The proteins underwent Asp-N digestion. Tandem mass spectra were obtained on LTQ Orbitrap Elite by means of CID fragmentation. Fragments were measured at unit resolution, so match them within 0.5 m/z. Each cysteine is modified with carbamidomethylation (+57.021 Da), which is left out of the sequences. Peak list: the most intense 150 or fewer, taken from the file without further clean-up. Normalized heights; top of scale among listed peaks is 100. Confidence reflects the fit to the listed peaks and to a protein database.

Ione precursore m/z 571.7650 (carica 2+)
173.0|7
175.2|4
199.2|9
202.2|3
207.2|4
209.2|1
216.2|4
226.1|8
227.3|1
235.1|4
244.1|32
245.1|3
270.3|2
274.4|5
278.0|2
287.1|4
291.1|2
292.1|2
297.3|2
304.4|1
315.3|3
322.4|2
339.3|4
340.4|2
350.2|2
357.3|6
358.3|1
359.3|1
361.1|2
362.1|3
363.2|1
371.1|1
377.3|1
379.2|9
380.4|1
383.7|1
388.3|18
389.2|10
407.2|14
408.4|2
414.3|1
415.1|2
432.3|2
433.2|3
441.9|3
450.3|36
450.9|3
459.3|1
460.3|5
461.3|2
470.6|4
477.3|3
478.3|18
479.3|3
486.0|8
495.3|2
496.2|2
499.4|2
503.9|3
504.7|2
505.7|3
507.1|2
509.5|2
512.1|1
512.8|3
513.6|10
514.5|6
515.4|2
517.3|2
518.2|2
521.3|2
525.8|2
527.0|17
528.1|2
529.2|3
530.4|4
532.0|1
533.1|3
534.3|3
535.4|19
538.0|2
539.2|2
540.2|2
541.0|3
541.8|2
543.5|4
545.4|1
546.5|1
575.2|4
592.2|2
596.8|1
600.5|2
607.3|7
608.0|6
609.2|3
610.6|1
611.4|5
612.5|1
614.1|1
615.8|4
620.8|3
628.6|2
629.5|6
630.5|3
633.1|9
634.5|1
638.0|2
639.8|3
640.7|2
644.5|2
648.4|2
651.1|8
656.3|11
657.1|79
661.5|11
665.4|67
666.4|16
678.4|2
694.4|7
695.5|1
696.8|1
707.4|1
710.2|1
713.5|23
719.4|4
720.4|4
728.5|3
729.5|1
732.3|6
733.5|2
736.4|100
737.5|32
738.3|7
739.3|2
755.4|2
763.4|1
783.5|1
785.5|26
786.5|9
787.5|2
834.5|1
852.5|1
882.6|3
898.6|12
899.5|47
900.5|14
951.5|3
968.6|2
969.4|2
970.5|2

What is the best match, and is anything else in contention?
DGAYANYNVR
P(correct): 0.99

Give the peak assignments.
175.2 [y1]; 274.4 [y2]; 388.3 [y3]; 665.4 [y5]; 736.4 [y6]; 899.5 [y7]; 450.3 [y7++]; 970.5 [y8]; 244.1 [b3]; 407.2 [b4]; 478.3 [b5]; 592.2 [b6]; 534.3 [y4-NH3]; 719.4 [y6-NH3]; 226.1 [b3-H2O]; 460.3 [b5-H2O]; 951.5 [b9-NH3]; 216.2 [a3]; 379.2 [a4]; 408.4 [b4 13C]; 461.3 [b5-H2O 13C]; 479.3 [b5 13C]; 666.4 [y5 13C]; 737.5 [y6 13C]; 900.5 [y7 13C]

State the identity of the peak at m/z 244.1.
m/z 244.1 is labelled b3, which refers to the first 3 residues (DGA), charge 1+.

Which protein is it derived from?
Hydroxymethylglutaryl-CoA synthase (hcs1, P54874), residues 219 to 228.

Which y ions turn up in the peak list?
y1, y2, y3, y5, y6, y7 and y8.

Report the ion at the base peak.
The m/z 736.4 peak is y6, meaning the last 6 residues (ANYNVR), charge 1+.